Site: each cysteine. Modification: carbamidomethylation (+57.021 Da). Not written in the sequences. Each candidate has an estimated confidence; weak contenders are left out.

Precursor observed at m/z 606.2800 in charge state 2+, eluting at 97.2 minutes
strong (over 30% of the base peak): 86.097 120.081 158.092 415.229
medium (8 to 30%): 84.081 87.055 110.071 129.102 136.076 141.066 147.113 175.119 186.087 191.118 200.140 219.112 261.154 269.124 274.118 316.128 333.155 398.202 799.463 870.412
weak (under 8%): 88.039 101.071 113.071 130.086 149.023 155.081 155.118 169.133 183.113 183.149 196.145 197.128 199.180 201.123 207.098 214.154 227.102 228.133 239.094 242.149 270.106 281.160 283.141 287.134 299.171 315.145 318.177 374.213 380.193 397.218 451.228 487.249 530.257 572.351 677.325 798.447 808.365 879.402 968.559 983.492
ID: NAFAMFDPGNK
Assignment confidence: high
Mods: none; Elemental formula: C54H78N14O16S; Precursor error: +1.1 ppm; Intensity explained: 57%; Bonds covered: 9 of 10; Protein: Myosin regulatory light chain, putative (G4LUD9); Protein positions: 136-146; Protein's organism: Schistosoma mansoni; Observed mass: 1210.545 Da; Order not shown by the fragments: N1-A2
Fragment assignments:
* 147.113 = y1
* 261.154 = y2
* 318.177 = y3
* 415.229 = y4
* 530.257 = y5
* 677.325 = y6
* 808.365 = y7
* 879.402 = y8
* 186.087 = b2
* 333.155 = b3
* 129.102 = y1-H2O
* 130.086 = y1-NH3
* 397.218 = y4-H2O
* 398.202 = y4-NH3
* 315.145 = b3-H2O
* 316.128 = b3-NH3
* 87.055 = a1
* 158.092 = a2
* 155.081 = internal PG
* 191.118 = internal AF-CO
* 219.112 = internal AF
* 269.124 = internal PGN
* 270.106 = internal DPG
* 84.081 = imm(K-NH3)
* 88.039 = imm(D)
* 120.081 = imm(F)

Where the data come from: In terms of species, the sample is from Schistosoma mansoni. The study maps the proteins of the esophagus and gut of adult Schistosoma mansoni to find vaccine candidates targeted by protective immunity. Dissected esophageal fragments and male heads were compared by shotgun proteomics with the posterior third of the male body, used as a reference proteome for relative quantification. Sample conditions: material: male head; time: adult, 45 days after mouse infection; sex: male. Peptides were produced with trypsin as the protease.